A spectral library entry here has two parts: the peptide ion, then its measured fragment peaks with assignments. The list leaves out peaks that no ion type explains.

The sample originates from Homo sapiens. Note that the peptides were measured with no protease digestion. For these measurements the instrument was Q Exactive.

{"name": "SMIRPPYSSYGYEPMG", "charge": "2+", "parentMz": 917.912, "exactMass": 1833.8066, "ms2": [[1531.690,100,"b13"],[1503.692,37,"a13"],[1402.648,15,"b12"],[1374.652,10,"a12"],[1347.554,2,"y12"],[1239.586,10,"b11"],[1182.562,6,"b10"],[1154.562,5,"a10"],[1019.504,5,"b9"],[845.436,4,"b7"],[701.824,3,"b12^2+"],[620.295,3,"b11^2+"],[488.266,12,"b4"],[229.100,16,"PM internal"],[221.092,2,"YG internal"],[219.080,2,"b2"],[207.080,12,"y2"],[201.106,11,"PM-CO internal"],[193.098,2,"YG-CO internal"],[136.076,8,"imm(Y)"]]}
Confidence in the match: firm, 99%

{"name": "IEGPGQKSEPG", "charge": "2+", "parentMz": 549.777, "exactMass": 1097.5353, "ms2": [[926.461,14,"b9"],[856.418,17,"y9"],[799.393,27,"y8"],[702.340,7,"y7"],[684.332,40,"y7-H2O"],[627.309,14,"y6-H2O"],[517.261,7,"y5"],[411.235,8,"PGQK internal"],[283.140,13,"PGQ internal"],[243.133,20,"b2"],[215.139,44,"a2"],[187.072,10,"EG internal"],[173.092,100,"y2"],[159.076,8,"EG-CO internal"],[155.082,21,"y2-H2O"],[102.055,24,"imm(E)"],[86.097,78,"imm(L/I)"],[84.081,19,"imm(K-NH3)"],[84.045,17,"imm(E-H2O)"]]}
Confidence in the match: firm, 99%